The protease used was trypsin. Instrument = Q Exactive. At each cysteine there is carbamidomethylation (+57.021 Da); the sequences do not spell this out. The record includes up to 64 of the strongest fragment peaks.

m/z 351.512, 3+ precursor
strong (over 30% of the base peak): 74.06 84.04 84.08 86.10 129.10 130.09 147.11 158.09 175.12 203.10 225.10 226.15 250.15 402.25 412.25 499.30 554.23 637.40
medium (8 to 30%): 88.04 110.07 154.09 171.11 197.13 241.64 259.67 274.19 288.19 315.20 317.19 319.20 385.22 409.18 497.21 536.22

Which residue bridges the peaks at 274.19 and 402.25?
Observed 128.06, residue mass 128.06, matched to glutamine (Q).

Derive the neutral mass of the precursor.
First m/z − 1.00728, then × 3: 1051.514 Da.

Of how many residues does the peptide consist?
It has 11 residues.

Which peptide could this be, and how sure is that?
SHSGAGGPQVR, 0.99

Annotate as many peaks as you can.
Imm-Q-NH3	84.04
Imm-H	110.07
y1-NH3	158.09
y1	175.12
b2	225.10
y4-NH3++	241.64
y4++	250.15
y2	274.19
y3-NH3	385.22
y3	402.25
b6	497.21
y4	499.30
b7-H2O	536.22
b7	554.23

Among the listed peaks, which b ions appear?
b2, b6 and b7.

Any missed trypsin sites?
No site was missed.

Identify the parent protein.
ESX secretion-associated protein EspG (RAM_01185, A0A9R0NQF2), residues 170 to 180.

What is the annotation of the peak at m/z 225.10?
The peak at m/z 225.10 is assigned to b2, which represents the first 2 residues (SH), charge 1+.